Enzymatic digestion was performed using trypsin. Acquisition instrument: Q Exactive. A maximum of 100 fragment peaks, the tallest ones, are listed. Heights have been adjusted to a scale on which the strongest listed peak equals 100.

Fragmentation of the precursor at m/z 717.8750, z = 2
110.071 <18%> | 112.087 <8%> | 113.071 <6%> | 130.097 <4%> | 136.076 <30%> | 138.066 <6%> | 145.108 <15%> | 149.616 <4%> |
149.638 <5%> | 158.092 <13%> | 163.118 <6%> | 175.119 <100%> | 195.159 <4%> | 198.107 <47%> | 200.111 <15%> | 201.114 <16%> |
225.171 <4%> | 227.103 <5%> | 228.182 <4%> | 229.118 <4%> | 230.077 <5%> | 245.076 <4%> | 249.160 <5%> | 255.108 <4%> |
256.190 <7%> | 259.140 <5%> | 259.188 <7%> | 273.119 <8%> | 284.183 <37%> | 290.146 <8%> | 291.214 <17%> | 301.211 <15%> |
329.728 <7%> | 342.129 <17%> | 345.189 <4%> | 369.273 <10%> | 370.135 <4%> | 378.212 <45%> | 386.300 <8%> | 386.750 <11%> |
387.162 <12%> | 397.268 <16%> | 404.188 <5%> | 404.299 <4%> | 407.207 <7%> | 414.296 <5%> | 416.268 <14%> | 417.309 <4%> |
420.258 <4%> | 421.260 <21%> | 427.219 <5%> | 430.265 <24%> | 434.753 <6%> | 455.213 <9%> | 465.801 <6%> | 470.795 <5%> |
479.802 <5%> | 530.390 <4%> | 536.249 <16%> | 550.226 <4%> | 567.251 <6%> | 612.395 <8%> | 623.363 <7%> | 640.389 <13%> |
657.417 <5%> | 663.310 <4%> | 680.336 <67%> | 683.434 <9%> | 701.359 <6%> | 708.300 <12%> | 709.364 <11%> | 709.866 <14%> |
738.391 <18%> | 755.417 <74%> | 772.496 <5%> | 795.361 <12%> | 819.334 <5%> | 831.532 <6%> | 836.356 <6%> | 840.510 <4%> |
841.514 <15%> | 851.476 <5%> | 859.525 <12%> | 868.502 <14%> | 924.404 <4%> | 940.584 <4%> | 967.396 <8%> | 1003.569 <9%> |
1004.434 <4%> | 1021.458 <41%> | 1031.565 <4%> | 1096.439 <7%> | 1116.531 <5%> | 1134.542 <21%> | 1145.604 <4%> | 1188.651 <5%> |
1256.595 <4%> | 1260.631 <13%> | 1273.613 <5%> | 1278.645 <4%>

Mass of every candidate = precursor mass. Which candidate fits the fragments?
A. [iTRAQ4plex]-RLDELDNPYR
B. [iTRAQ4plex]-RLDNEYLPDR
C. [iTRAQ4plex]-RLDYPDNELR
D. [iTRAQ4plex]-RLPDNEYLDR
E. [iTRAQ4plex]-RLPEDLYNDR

Choice E, [iTRAQ4plex]-RLPEDLYNDR.

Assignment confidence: 99%
Peak identities: 175.119 is y1 +R; 290.146 is y2 +D; 404.188 is y3 +N; 567.251 is y4 +Y; 680.336 is y5 +L; 795.361 is y6 +D; 924.404 is y7 +E; 1021.458 is y8 +P; 1134.542 is y9 +L; 301.211 is b1 +[iTRAQ4plex]-R; 414.296 is b2 +L; 640.389 is b4 +PE; 755.417 is b5 +D; 378.212 is b5++; 868.502 is b6 +L; 434.753 is b6++; 1031.565 is b7 +Y; 1145.604 is b8 +N; 1260.631 is b9 +D; 158.092 is y1-NH3; 273.119 is y2-NH3; 387.162 is y3-NH3; 550.226 is y4-NH3; 663.310 is y5-NH3; 1004.434 is y8-NH3; 1116.531 is y9-H2O; 397.268 is b2-NH3; 623.363 is b4-NH3; 738.391 is b5-NH3; 851.476 is b6-NH3; 386.300 is a2; 612.395 is a4; 840.510 is a6; 1003.569 is a7; 709.364 is parent-NH3++; 227.103 is PE internal; 229.118 is DL internal; 230.077 is ND internal; 245.076 is ED internal; 342.129 is PED internal; 455.213 is LPED internal; 112.087 is imm(R-NH3); 136.076 is imm(Y); 145.108 is tag ion; 709.866 is parent-NH3++ iso1